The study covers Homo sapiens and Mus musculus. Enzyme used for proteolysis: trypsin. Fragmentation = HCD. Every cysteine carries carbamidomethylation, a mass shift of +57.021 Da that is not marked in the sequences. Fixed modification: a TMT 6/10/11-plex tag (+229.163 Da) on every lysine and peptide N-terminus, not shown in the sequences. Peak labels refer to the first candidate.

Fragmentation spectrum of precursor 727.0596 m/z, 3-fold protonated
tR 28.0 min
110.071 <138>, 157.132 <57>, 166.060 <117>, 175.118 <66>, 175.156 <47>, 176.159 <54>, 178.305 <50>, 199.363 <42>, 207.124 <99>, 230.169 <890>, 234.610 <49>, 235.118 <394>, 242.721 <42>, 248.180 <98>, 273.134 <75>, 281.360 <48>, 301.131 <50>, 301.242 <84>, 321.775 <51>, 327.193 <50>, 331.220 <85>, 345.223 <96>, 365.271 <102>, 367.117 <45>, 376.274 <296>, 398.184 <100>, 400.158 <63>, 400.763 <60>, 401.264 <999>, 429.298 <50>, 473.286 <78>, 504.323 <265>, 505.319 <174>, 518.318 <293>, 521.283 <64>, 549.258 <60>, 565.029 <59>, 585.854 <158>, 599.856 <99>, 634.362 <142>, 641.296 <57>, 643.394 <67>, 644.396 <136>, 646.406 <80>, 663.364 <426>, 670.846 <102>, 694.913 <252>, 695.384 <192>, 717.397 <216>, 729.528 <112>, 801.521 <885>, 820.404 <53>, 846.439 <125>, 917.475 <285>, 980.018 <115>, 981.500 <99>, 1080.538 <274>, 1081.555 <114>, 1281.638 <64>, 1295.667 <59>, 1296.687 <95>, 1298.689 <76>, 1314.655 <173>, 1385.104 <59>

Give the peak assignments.
376.274 y1, 505.319 y2, 634.362 y3, 641.296 y8²⁺, 801.521 b3, 401.264 b3²⁺, 518.318 b5²⁺, 599.856 b6²⁺, 717.397 y4-CH4SO, 846.439 y5-CH4SO, 1080.538 y7-CH4SO, 1314.655 y9-CH4SO, 917.475 y11-NH3²⁺, 301.242 a1, 398.184 internal PHY, 110.071 imm. H, 230.169 tag ion

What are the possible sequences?
VKDPHYAEM[+15.9949]EEK [high]

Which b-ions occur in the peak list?
b3, b5 and b6.